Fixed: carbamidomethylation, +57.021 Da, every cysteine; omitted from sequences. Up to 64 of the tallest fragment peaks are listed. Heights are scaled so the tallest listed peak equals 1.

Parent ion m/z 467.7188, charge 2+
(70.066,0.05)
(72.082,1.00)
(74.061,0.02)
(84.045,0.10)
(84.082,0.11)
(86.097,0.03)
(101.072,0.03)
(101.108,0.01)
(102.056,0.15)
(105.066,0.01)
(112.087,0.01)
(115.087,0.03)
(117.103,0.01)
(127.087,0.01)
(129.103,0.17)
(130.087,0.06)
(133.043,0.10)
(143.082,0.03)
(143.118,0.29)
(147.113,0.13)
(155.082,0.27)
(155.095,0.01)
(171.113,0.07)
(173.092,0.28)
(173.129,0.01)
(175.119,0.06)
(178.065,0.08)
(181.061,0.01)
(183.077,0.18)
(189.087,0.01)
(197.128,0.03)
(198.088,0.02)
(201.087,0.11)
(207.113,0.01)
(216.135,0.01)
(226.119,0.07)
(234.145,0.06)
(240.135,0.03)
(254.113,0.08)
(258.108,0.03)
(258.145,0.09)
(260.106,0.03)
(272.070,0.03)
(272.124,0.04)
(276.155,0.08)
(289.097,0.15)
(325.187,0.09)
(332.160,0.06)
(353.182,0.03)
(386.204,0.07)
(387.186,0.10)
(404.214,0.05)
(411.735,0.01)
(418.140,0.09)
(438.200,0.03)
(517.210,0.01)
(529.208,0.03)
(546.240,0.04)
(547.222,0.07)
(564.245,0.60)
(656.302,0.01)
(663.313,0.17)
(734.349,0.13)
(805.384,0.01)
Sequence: EAAVCQEK
Match confidence: 0.99
Error: +0.5 ppm; Bond coverage: 7 of 7; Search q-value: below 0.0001; Stretches of unproven order: none
Ion assignments:
immonium V: 72.082
y4+: 564.245
int. AV-CO: 143.118
a2+: 173.092
b2-H2O+: 183.077
y1-H2O+: 129.103
y5+: 663.313
int. CQ: 289.097
a1+: 102.056
y1+: 147.113
y6+: 734.349
immonium K-NH3: 84.082
b2+: 201.087
immonium C(cam): 133.043
immonium E-H2O: 84.045
y3-NH3+: 387.186
y2-H2O+: 258.145
int. CQE: 418.140
y2+: 276.155
b3-H2O+: 254.113
y4-NH3+: 547.222
y3-H2O+: 386.204
int. AV: 171.113
y1-NH3+: 130.087
y5++: 332.160
y3+: 404.214
y4-H2O+: 546.240
b3+: 272.124
immonium Q: 101.072
int. QE: 258.108
int. AA-CO: 115.087
int. AA: 143.082
int. VC: 260.106
b4-H2O+: 353.182
int. VCQE: 517.210
immonium K: 101.108
y7+: 805.384

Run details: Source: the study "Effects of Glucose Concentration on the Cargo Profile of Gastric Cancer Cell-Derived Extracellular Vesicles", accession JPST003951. Material from Mus musculus was analysed. Sample conditions: strain: GAN-KP gastric cancer cells; material: extracellular vesicles from conditioned medium. Peptides were produced with trypsin as the protease. The peptides were measured on Q Exactive.